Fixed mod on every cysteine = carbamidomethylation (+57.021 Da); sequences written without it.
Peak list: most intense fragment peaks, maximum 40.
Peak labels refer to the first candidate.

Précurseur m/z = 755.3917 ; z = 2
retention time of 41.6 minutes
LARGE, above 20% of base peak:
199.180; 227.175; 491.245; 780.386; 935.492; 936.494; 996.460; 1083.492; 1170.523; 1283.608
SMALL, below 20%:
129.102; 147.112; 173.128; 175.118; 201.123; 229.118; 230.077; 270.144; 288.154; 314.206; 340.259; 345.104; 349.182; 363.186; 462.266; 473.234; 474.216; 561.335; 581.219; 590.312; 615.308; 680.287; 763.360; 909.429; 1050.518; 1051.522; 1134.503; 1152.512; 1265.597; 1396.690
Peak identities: 147.11 = y1, 363.19 = y3, 491.25 = y4, 590.31 = y5, 780.39 = y6, 909.43 = y7, 996.46 = y8, 1083.49 = y9, 1170.52 = y10, 1283.61 = y11, 1396.69 = y12, 227.18 = b2, 340.26 = b3, 129.10 = y1-18, 473.23 = y4-18, 474.22 = y4-17, 763.36 = y6-17, 1152.51 = y10-18, 1265.60 = y11-18, 199.18 = a2, 173.13 = int. LS-28, 201.12 = int. LS, 270.14 = int. LSS-18, 288.15 = int. LSS, 314.21 = int. LLS
Sequence: LLLSSSEW(+3.99)VQSEK
Match confidence: probable
Modified residues: oxidation to kynurenine on W8; Formula: C66H108N16O24; Calculated monoisotopic mass: 1508.7722 Da; Matched intensity: 79%; Bond coverage: 11 of 12; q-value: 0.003; Protein's organism: Homo sapiens

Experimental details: Source organism: Homo sapiens. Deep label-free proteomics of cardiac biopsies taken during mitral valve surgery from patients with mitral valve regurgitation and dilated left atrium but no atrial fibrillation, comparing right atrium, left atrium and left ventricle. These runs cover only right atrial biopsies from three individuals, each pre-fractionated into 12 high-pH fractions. Recorded for this sample: material: right atrium biopsy; clinical group: mitral valve regurgitation; fraction: 12. The protease here was trypsin. MS instrument: Q Exactive | fragmentation: HCD.